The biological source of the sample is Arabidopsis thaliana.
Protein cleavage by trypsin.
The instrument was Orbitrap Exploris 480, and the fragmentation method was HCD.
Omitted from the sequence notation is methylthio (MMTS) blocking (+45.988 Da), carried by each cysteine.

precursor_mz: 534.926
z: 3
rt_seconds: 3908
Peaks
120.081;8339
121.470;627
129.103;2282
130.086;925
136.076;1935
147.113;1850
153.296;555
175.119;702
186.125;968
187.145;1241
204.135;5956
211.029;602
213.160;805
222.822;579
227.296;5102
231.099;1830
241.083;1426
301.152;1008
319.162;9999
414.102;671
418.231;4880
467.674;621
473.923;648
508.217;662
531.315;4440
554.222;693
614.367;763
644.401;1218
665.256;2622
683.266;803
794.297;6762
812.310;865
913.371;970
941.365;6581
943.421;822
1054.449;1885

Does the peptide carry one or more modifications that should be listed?
Yes, the peptide bears deamidation on N12.

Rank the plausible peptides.
EESAHEEFLLVN(+0.98)GK
P(correct): 0.99

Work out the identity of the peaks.
120.081: imm. F
129.103: y1-H2O
130.086: y1-NH3
147.113: y1
186.125: y2-H2O
204.135: y2
213.160: internal LV
231.099: a2
241.083: b2-H2O
301.152: y3-H2O
319.162: y3
418.231: y4
531.315: y5
554.222: b5
644.401: y6
665.256: b6-H2O
683.266: b6
794.297: b7-H2O
812.310: b7
941.365: b8-H2O
1054.449: b9-H2O